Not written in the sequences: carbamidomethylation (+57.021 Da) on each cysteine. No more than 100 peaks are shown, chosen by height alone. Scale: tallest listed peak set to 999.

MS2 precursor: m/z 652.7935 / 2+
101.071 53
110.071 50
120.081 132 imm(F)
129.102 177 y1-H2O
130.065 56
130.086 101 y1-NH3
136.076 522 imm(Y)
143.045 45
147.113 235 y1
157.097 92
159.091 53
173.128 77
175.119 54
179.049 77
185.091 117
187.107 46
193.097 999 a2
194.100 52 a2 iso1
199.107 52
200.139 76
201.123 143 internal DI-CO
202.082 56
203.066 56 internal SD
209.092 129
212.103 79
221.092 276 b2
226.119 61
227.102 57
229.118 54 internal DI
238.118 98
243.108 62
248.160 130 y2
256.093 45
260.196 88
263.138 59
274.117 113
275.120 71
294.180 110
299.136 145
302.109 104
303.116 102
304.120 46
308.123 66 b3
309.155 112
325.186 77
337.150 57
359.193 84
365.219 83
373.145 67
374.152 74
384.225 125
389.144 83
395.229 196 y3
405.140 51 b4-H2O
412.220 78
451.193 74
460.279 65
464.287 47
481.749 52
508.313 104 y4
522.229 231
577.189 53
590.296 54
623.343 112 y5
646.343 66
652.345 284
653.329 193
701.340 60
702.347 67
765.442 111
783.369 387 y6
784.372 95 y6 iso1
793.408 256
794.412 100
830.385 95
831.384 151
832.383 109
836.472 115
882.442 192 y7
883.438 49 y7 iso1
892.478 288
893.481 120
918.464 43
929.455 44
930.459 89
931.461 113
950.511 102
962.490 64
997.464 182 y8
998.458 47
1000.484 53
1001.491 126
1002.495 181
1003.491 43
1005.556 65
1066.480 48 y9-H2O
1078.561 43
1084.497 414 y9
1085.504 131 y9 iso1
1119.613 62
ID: GYSDVCDIFTK 0.99
Formula: C57H85N13O20S | Monoisotopic mass: 1303.5755 Da | Precursor error: -2.3 ppm | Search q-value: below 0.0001 | Measured neutral mass: 1303.572 Da | Stretches of unproven order: G1-Y2
Probably mixed in: SPNIVFADAELK [z=2] - b2 185.09, y2 260.20, b3 299.14, b4 412.22, y4 460.28, y6 646.34, y7 793.41, y8 892.48, y9 1005.56

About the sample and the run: enzyme=trypsin. MS/MS fragmentation: HCD.